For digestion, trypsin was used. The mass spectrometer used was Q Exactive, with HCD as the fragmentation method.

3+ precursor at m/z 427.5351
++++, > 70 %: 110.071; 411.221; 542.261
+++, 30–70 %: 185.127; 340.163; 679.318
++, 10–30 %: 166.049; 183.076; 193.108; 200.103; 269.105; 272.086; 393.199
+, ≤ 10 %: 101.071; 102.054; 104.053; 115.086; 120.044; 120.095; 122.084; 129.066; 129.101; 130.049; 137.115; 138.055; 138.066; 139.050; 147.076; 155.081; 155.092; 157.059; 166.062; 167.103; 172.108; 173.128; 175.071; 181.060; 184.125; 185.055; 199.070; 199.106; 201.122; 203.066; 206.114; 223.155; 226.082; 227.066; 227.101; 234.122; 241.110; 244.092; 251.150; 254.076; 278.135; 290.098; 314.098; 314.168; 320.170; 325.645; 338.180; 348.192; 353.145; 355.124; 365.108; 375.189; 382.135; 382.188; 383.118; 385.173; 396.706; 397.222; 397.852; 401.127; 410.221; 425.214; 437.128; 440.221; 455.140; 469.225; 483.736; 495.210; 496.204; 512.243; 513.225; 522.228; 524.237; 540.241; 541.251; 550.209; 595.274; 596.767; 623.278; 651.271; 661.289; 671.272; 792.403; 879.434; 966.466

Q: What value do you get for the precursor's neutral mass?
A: (m/z − 1.00728) × 3 = 1279.583 Da.

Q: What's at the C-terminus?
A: Residue: arginine (R).

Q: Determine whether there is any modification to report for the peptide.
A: Yes, record a heavy SILAC label on R11.

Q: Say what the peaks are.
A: {"185.127": "y1", "314.168": "y2", "411.221": "y3", "206.114": "y3++", "542.261": "y4", "679.318": "y5", "340.163": "y5++", "792.403": "y6", "396.706": "y6++", "879.434": "y7", "440.221": "y7++", "966.466": "y8", "483.736": "y8++", "541.251": "y9++", "200.103": "b2", "596.767": "y10-NH3++", "183.076": "b2-NH3", "172.108": "a2", "147.076": "int SS-CO", "157.059": "int SS-H2O", "173.128": "int SL-CO", "175.071": "int SS", "185.055": "int DS-H2O", "199.106": "int PE-CO", "201.122": "int SL", "203.066": "int DS", "223.155": "int LH-CO", "227.101": "int PE", "241.110": "int HM-CO", "244.092": "int QD", "251.150": "int LH", "269.105": "int HM", "272.086": "int DSS-H2O", "290.098": "int DSS", "320.170": "int SLH-H2O", "338.180": "int SLH", "382.188": "int LHM", "425.214": "int SSLH", "101.071": "imm Q", "102.054": "imm E", "104.053": "imm M", "110.071": "imm H"}

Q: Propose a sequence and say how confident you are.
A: AQDSSLHMPER(+10) (prob. 0.99)

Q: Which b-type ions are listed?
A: b2.

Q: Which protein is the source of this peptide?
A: Myb-binding protein 1A (MYBBP1A, Q9BQG0), residues 433 to 443.

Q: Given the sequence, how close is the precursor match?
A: The calculated m/z is 427.5358, so the error is -1.5 ppm.

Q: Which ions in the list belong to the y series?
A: y1, y2, y3, y4, y5, y6, y7, y8 and y9.